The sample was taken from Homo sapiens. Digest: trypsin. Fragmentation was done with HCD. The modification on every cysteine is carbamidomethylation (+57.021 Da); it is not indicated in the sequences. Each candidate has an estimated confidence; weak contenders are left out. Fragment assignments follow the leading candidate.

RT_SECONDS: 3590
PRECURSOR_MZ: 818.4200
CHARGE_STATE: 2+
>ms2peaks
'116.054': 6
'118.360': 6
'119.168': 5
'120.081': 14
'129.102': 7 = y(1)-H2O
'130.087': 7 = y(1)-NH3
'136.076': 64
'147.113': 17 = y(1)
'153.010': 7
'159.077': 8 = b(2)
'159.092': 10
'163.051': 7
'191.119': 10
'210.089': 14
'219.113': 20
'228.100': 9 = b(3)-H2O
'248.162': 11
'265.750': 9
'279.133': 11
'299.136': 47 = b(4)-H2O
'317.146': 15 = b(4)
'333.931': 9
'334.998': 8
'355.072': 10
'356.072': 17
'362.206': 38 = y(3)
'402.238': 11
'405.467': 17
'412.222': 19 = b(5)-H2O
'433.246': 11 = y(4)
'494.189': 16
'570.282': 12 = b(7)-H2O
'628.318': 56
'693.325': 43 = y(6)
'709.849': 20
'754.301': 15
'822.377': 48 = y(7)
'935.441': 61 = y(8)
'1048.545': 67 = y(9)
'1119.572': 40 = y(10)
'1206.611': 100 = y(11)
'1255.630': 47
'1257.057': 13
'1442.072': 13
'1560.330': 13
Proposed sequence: GTSALSALLEMEASQK [99%]
Calculated mass: 1634.8185 Da
Precursor mass error: +4.2 ppm
Bonds covered: 11 of 15
Protein match: GATOR1 complex protein DEPDC5 (DEPDC5, O75140)
Taxon: Homo sapiens
Order not shown by the fragments: G1-T2, S3-A4, M11-E12, S14-Q15